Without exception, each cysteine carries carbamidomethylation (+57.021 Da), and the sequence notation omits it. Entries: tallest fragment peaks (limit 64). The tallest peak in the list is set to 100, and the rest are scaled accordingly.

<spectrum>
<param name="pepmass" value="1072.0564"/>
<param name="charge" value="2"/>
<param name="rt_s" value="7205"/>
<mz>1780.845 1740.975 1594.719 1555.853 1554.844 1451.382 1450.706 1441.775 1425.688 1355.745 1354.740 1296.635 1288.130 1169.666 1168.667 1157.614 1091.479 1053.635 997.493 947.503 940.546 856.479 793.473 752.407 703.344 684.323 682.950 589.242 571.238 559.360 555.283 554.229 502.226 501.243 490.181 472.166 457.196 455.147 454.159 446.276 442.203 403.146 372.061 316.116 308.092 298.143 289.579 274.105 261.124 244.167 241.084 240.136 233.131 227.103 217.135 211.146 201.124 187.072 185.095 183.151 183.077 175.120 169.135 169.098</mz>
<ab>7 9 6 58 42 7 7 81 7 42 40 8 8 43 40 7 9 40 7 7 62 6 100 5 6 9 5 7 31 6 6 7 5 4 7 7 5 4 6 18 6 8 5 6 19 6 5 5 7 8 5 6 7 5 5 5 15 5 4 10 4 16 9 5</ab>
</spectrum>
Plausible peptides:
  SGEESVLSWDIFPHLSLAR (prob. 99%)
PTMs: none | Chemical formula: C97H147N25O30 | Monoisotopic mass: 2142.0746 Da | Bond coverage: 13 of 18 | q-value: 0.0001 | Residues the ladder does not order: S1-E3, P13-H14, S16-A18
Fragment matches:
y7: 793.473
y12: 1441.775
y8: 940.546
y13+i: 1555.853
y10+i: 1169.666
y11+i: 1355.745
y13: 1554.844
y11: 1354.740
y9: 1053.635
y10: 1168.667
b6-H2O: 571.238
y4: 446.276
y1: 175.120
int(LS): 201.124
b7-H2O: 684.323
y15: 1740.975
b4: 403.146
b6: 589.242
b5: 490.181
b5-H2O: 472.166
int(GEE): 316.116
y5: 559.360
b3: 274.105
int(GE): 187.072

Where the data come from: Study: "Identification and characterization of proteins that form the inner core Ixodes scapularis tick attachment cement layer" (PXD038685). Organisms in this study: Ixodes scapularis and Oryctolagus cuniculus. The sample: extract: urea protein extract, trypsin digest. The sample was digested using trypsin. Note that the instrument was Q Exactive HF.